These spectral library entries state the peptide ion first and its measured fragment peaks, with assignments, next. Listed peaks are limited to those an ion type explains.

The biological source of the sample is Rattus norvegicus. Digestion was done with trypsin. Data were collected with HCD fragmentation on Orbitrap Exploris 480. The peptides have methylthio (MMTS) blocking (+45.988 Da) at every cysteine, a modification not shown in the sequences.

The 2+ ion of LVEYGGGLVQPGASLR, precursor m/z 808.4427
136.076 57 immonium Y
175.119 67 y1
185.165 439 a2
213.160 477 b2
229.118 52 int(VE)
265.118 80 int(EY-28)
275.102 31 int(EY-18)
285.157 31 int(GGGL)
293.113 33 int(EY)
342.202 321 b3
375.236 65 y3
477.268 40 a4
503.295 38 y5
505.267 28 b4
583.323 30 y6-17
600.346 999 y6
637.850 39 y13^2+
648.337 44 a7
658.320 62 b7-18
676.331 121 b7
710.401 37 y7-18
711.381 58 y7-17
728.405 528 y7
761.418 53 a8
789.415 103 b8
827.473 466 y8
888.482 54 b9
940.557 117 y9
997.582 183 y10
1054.602 330 y11
1111.623 777 y12
1274.684 406 y13
1403.729 290 y14
Probability: 99%

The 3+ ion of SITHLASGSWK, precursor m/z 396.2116
110.071 250 immonium H
129.102 203 y1-18
130.086 123 y1-17
147.113 187 y1
159.091 183 immonium W
173.128 999 a2
201.124 86 b2
333.193 69 y2
352.199 143 int(ITH)
439.231 53 b4
443.234 202 y8^2+
477.248 52 y4
484.752 60 y9-18^2+
493.756 264 y9^2+
564.276 160 y5
635.315 278 y6
748.398 360 y7
Probability: 99%

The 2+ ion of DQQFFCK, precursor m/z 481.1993
120.081 928 immonium F
129.102 508 y1-18
130.086 366 y1-17
147.113 718 y1
226.083 175 b2-18
227.066 333 b2-17
244.093 550 b2
296.110 999 y2
355.125 107 b3-17
372.153 141 b3
423.205 108 int(QFF)
443.178 640 y3
590.244 566 y4
701.277 581 y5-17
718.304 500 y5
829.329 218 y6-17
Probability: 99%

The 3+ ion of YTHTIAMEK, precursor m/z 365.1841
110.071 521 immonium H
129.102 614 y1-18
130.066 59 y2-17^2+
130.086 203 y1-17
136.076 999 immonium Y
147.113 327 y1
239.113 201 int(TH)
247.107 33 b2-18
258.144 125 y2-18
261.089 34 int(ME)
276.155 98 y2
402.176 33 b3
406.210 60 y7-18^2+
407.196 73 y3
415.219 57 y7^2+
456.732 119 y8-18^2+
465.741 71 y8^2+
478.233 167 y4
503.228 66 b4
591.319 45 y5
692.374 96 y6
Probability: 99%

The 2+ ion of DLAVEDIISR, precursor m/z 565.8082
143.118 176 int(AV-28)
171.113 105 int(AV)
175.119 102 y1
201.123 999 a2
229.118 769 b2
262.151 69 y2
300.155 503 b3
375.235 73 y3
399.226 46 b4
415.182 26 int(AVED)
488.320 180 y4
603.346 267 y5
714.380 53 y6-18
732.388 833 y6
831.457 571 y7
902.494 667 y8
Probability: 99%